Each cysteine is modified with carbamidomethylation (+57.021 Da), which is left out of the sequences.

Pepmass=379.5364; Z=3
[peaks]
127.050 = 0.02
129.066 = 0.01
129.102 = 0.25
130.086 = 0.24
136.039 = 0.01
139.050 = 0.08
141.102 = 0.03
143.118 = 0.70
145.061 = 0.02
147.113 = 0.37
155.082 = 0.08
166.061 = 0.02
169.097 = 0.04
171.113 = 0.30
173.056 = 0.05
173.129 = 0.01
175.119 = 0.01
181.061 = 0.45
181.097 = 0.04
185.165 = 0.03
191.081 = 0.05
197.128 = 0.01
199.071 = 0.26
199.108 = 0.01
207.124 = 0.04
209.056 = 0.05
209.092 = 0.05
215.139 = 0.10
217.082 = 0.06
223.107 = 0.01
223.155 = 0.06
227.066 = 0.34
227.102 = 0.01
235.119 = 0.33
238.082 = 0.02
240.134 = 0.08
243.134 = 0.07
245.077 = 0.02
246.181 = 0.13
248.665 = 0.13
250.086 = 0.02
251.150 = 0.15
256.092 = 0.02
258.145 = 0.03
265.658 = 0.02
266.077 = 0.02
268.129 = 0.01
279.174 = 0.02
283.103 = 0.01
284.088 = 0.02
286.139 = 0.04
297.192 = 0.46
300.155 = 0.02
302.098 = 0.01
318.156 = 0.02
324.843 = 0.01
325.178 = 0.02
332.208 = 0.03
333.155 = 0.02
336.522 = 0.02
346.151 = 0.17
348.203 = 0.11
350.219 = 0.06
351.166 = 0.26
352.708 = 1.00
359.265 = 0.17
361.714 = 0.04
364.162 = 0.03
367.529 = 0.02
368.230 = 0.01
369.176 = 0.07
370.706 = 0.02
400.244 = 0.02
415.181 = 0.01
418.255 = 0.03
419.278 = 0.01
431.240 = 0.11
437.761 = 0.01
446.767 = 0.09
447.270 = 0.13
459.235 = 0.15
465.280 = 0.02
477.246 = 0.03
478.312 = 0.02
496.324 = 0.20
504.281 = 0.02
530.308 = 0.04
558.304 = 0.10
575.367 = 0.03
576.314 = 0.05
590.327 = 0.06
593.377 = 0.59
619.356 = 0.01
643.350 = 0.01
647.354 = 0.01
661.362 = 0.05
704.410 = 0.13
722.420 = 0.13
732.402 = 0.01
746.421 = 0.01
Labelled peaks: 129.102: y1-H2O, 130.086: y1-NH3, 143.118: GL-CO internal, 145.061: N(+0.98)G-CO internal, 147.113: y1, 171.113: GL internal, 173.056: N(+0.98)G internal, 199.108: EP-CO internal, 207.124: PH-CO internal, 209.092: EP-H2O internal, 215.139: LE-CO internal, 217.082: a2, 223.155: HL-CO internal, 227.066: b2-H2O, 227.102: EP internal, 235.119: PH internal, 243.134: LE internal, 245.077: b2, 246.181: y2, 248.665: y4++, 251.150: HL internal, 279.174: y7+++, 284.088: b3-H2O, 286.139: N(+0.98)GL internal, 297.192: y5++, 300.155: GLE internal, 302.098: b3, 336.522: y9+++, 346.151: EPH-H2O internal, 348.203: PHL internal, 350.219: HLV internal, 352.708: y6-H2O++, 359.265: y3, 361.714: y6++, 364.162: EPH internal, 415.181: b4, 418.255: y7++, 437.761: y8-H2O++, 446.767: y8++, 447.270: PHLV internal, 477.246: LEPH internal, 478.312: y4-H2O, 496.324: y4, 504.281: y9++, 593.377: y5, 704.410: y6-H2O, 722.420: y6
Matches: {"EN(+0.98)GLEPHLVK": "99%"}
Mods: deamidation on N2
Calculated mass: 1135.5873 Da
Precursor mass error: +0.0 ppm
Backbone bonds with an ion: 9 of 9
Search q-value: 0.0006
From protein: Serine-protein kinase ATM (ATM, Q13315)
Protein positions: 1182-1191
Protein's organism: Homo sapiens
Order not shown by the fragments: none

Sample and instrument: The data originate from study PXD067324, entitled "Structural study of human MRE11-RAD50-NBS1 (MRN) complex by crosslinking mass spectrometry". The sample derives from Homo sapiens. Experimental condition: material: purified recombinant MRN complex with ATM and DNA; strain: Expi293F (expression host); treatment: BS3 crosslinking with 80 bp dsDNA, ATP and ATM; extract: in-gel trypsin digest. Protease used: trypsin. Instrument used: Orbitrap Exploris 480. Fragments with a clear isotope pattern were recalculated as singly charged ions.